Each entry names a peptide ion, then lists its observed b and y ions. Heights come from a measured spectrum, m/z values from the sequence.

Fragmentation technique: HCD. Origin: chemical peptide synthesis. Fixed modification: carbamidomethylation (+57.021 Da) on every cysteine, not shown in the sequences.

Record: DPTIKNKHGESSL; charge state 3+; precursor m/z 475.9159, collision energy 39
110.071 | 20.9 [Imm-H] / 132.102 | 100.0 [y1] / 213.087 | 25.5 [b2] / 219.134 | 25.9 [y2] / 306.166 | 2.1 [y3] /
314.135 | 40.0 [b3] / 399.229 | 3.0 [b7 2+] / 427.219 | 3.2 [b4] / 435.209 | 2.1 [y4] / 496.270 | 2.3 [b9 2+] /
500.265 | 7.4 [y9 2+] / 556.807 | 3.0 [y10 2+] / 560.791 | 2.6 [b10 2+] / 607.330 | 9.3 [y11 2+] / 629.289 | 6.2 [y6] /
647.823 | 2.2 [b12 2+] / 655.857 | 1.7 [y12 2+] / 757.384 | 2.7 [y7] / 871.427 | 4.6 [y8] / 999.522 | 5.2 [y9]

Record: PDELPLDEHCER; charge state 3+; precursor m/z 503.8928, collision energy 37
175.119 | 69.6 [y1] / 213.087 | 61.6 [b2] / 301.129 | 25.7 [y4 2+] / 304.162 | 12.6 [y2] / 342.130 | 67.0 [b3] /
423.164 | 17.2 [y6 2+] / 455.214 | 42.3 [b4] / 464.192 | 58.3 [y3] / 479.706 | 23.1 [y7 2+] / 528.232 | 100.0 [y8 2+] /
552.266 | 11.5 [b5] / 584.774 | 6.7 [y9 2+] / 601.251 | 51.8 [y4] / 730.294 | 43.0 [y5] / 845.321 | 83.3 [y6] /
909.420 | 7.5 [b8] / 958.405 | 40.8 [y7] / 1055.458 | 78.0 [y8]

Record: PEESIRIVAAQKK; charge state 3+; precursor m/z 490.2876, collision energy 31
147.113 | 30.8 [y1] / 227.103 | 30.3 [b2] / 273.174 | 0.6 [y5 2+] / 275.208 | 11.9 [y2] / 322.708 | 0.8 [y6 2+] /
356.145 | 6.5 [b3] / 356.685 | 9.2 [b6 2+] / 403.266 | 1.4 [y3] / 413.227 | 6.1 [b7 2+] / 443.177 | 1.4 [b4] /
457.301 | 2.2 [y8 2+] / 462.761 | 7.6 [b8 2+] / 474.303 | 2.6 [y4] / 498.280 | 11.7 [b9 2+] / 513.843 | 3.0 [y9 2+] /
533.798 | 7.3 [b10 2+] / 545.341 | 8.0 [y5] / 557.359 | 19.6 [y10 2+] / 597.828 | 4.0 [b11 2+] / 621.880 | 80.5 [y11 2+] /
644.409 | 2.6 [y6] / 661.875 | 3.8 [b12 2+] / 686.401 | 100.0 [y12 2+] / 712.362 | 0.7 [b6] / 757.493 | 1.5 [y7] /
825.446 | 1.5 [b7] / 924.515 | 2.2 [b8] / 995.552 | 2.8 [b9] / 1066.589 | 6.1 [b10] / 1194.648 | 5.4 [b11]

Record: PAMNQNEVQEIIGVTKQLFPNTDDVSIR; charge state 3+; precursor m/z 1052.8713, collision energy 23
169.097 | 19.9 [b2] / 175.119 | 15.7 [y1] / 288.203 | 5.4 [y2] / 300.138 | 8.9 [b3] / 414.181 | 7.6 [b4] /
474.303 | 16.9 [y4] / 508.754 | 6.7 [y9 2+] / 542.239 | 7.4 [b5] / 589.330 | 11.4 [y5] / 656.282 | 5.2 [b6] /
766.907 | 16.9 [y13 2+] / 785.325 | 7.4 [b7] / 817.431 | 14.0 [y14 2+] / 884.393 | 6.7 [b8] / 895.476 | 25.2 [y16 2+] /
919.448 | 6.5 [y8] / 940.980 | 16.8 [b17 2+] / 952.018 | 11.7 [y17 2+] / 997.522 | 25.8 [b18 2+] / 1008.560 | 12.6 [y18 2+] /
1012.452 | 4.7 [b9] / 1016.501 | 100.0 [y9] / 1071.057 | 18.5 [b19 2+] / 1073.081 | 5.4 [y19 2+] / 1137.110 | 20.4 [y20 2+] /
1141.494 | 9.4 [b10] / 1163.569 | 43.3 [y10] / 1186.645 | 24.0 [y21 2+] / 1251.166 | 12.7 [y22 2+] / 1254.578 | 11.2 [b11] /
1276.653 | 25.3 [y11] / 1308.187 | 11.9 [y23 2+] / 1367.662 | 15.1 [b12] / 1372.217 | 12.5 [y24 2+] / 1404.712 | 12.1 [y12] /
1424.684 | 9.6 [b13] / 1429.238 | 14.4 [y25 2+] / 1494.758 | 9.0 [y26 2+] / 1530.277 | 7.0 [y27 2+] / 1532.807 | 6.5 [y13] /
1624.800 | 5.7 [b15] / 1633.854 | 7.4 [y14] / 1789.944 | 7.5 [y16]

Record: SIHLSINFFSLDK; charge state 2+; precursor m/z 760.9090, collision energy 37
147.113 | 37.6 [y1] / 201.123 | 11.5 [b2] / 262.140 | 33.8 [y2] / 338.182 | 100.0 [b3] / 375.224 | 11.5 [y3] /
451.266 | 14.2 [b4] / 462.256 | 33.7 [y4] / 530.285 | 3.6 [b9 2+] / 538.298 | 11.5 [b5] / 609.324 | 23.5 [y5] /
660.851 | 6.4 [y11 2+] / 756.393 | 11.4 [y6] / 765.425 | 9.6 [b7] / 870.436 | 13.8 [y7] / 912.494 | 8.2 [b8] /
983.520 | 7.8 [y8] / 1070.552 | 37.5 [y9] / 1183.636 | 18.3 [y10]

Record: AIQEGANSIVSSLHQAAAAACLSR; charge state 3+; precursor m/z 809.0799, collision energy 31
175.119 | 10.7 [y1] / 185.128 | 58.0 [b2] / 262.151 | 6.4 [y2] / 313.187 | 55.6 [b3] / 375.235 | 5.1 [y3] /
442.230 | 15.7 [b4] / 499.251 | 6.6 [b5] / 535.266 | 11.3 [y4] / 578.288 | 28.4 [y11 2+] / 606.303 | 18.1 [y5] /
634.830 | 6.8 [y12 2+] / 677.340 | 25.2 [y6] / 678.346 | 17.9 [y13 2+] / 721.862 | 50.0 [y14 2+] / 748.377 | 33.5 [y7] /
768.394 | 6.7 [b15 2+] / 771.396 | 68.2 [y15 2+] / 819.414 | 35.8 [y8] / 827.938 | 32.3 [y16 2+] / 871.454 | 47.1 [y17 2+] /
890.451 | 47.3 [y9] / 928.476 | 50.6 [y18 2+] / 963.994 | 24.2 [y19 2+] / 983.516 | 8.3 [b10] / 992.505 | 100.0 [y20 2+] /
1018.510 | 40.3 [y10] / 1057.026 | 76.2 [y21 2+] / 1121.056 | 29.4 [y22 2+] / 1155.569 | 35.1 [y11] / 1157.580 | 5.0 [b12] /
1268.653 | 10.5 [y12] / 1355.685 | 12.7 [y13] / 1442.717 | 20.8 [y14] / 1541.785 | 15.6 [y15]

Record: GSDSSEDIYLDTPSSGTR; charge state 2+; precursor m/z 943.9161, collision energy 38
145.061 | 4.5 [b2] / 175.119 | 10.8 [y1] / 260.088 | 5.3 [b3] / 276.167 | 1.9 [y2] / 333.188 | 5.3 [y3] /
347.120 | 8.4 [b4] / 420.220 | 5.2 [y4] / 434.152 | 2.1 [b5] / 507.252 | 3.0 [y5] / 563.194 | 2.3 [b6] /
604.305 | 50.1 [y6] / 605.309 | 7.8 [y11 2+] / 678.221 | 7.1 [b7] / 705.353 | 100.0 [y7] / 791.305 | 2.8 [b8] /
820.380 | 38.2 [y8] / 933.464 | 42.4 [y9] / 954.369 | 1.6 [b9] / 1096.527 | 72.9 [y10] / 1209.611 | 16.2 [y11] /
1324.638 | 13.5 [y12] / 1453.681 | 4.7 [y13] / 1540.713 | 2.6 [y14]